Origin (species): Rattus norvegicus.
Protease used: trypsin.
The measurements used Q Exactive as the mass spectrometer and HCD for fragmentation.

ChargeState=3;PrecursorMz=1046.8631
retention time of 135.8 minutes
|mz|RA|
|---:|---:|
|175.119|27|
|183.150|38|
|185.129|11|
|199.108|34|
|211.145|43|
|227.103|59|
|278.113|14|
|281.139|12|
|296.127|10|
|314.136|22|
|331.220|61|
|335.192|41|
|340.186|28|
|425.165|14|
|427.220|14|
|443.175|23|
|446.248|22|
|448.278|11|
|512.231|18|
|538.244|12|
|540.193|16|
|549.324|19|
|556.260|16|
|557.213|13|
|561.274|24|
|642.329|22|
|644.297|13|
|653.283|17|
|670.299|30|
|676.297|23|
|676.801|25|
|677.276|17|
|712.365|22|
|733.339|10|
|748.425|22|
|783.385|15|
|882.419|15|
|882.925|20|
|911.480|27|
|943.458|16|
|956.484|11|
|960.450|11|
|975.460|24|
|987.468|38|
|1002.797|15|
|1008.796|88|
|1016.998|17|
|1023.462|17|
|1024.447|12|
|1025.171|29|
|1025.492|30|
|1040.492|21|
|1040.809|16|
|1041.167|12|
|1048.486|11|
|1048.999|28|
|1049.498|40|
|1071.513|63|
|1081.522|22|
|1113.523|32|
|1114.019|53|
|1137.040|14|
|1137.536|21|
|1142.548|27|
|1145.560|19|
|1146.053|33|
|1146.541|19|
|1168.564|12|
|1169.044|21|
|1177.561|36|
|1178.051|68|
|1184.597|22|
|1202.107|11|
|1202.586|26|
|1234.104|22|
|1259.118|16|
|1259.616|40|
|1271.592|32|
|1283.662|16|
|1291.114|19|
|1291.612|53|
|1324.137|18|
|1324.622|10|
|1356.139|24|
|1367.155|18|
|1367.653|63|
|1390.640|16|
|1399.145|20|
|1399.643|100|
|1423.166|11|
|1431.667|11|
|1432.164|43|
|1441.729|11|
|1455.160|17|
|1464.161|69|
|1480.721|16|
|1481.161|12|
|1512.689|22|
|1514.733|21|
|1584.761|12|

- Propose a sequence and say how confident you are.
  LAINQGMEVDLVTGLAIEEAC[Carbamidomethyl]YAQTISTK
Chance of being right: 0.99

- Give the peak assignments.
  185.129 → b2
335.192 → y3
448.278 → y4
549.324 → y5
748.425 → y7
911.480 → y8
956.484 → b9
1071.513 → b10
1142.548 → y10
1184.597 → b11
1271.592 → y11
1283.662 → b12
1291.114 → y24-18^2
1291.612 → y24-17^2
1441.729 → b14
1584.761 → y14